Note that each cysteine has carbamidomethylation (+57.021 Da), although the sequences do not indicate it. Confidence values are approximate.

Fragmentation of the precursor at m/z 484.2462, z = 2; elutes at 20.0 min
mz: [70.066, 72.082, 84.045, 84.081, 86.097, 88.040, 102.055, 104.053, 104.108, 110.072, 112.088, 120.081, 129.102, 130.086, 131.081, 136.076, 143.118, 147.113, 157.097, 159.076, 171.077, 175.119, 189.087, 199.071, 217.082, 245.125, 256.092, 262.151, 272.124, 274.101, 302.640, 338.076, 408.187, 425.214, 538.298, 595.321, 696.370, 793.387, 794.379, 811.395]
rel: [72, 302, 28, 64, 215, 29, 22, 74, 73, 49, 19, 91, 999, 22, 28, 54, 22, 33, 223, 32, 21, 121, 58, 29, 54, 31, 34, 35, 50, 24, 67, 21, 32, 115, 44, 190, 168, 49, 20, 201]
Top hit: GVDTGLYSR (confidence 0.99)
Mass error: +0.8 ppm
Explained intensity: 81%
Cleavages seen: 7 of 8
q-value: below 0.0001
From protein: Adducin related protein (EmuJ_000830600, A0A068YEQ8)
Protein positions: 117-125
Species: Echinococcus multilocularis
Neutral mass: 966.478 Da
Annotated peaks:
m/z 175.119: y1
m/z 262.151: y2
m/z 425.214: y3
m/z 538.298: y4
m/z 595.321: y5
m/z 696.370: y6
m/z 811.395: y7
m/z 157.097: b2
m/z 272.124: b3
m/z 245.125: y2-NH3
m/z 408.187: y3-NH3
m/z 129.102: a2
m/z 131.081: int TG-CO
m/z 159.076: int TG
m/z 189.087: int DT-CO
m/z 199.071: int DT-H2O
m/z 217.082: int DT
m/z 256.092: int DTG-H2O
m/z 274.101: int DTG
m/z 72.082: imm(V)
m/z 86.097: imm(L/I)
m/z 88.040: imm(D)
m/z 112.088: imm(R-NH3)
m/z 136.076: imm(Y)

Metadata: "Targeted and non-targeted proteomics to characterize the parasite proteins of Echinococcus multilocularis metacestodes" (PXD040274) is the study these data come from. Taxonomy: Echinococcus multilocularis. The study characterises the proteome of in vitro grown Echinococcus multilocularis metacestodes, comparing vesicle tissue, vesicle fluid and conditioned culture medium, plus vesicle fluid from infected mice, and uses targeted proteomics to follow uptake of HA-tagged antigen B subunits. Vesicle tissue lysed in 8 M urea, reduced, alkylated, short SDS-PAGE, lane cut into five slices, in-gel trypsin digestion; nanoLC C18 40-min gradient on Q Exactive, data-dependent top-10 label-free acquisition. Sample details: material: metacestode vesicle tissue; method: nanoLC C18, Q Exactive, data-dependent label-free. Enzymatic digestion was performed using trypsin. Fragmented by HCD.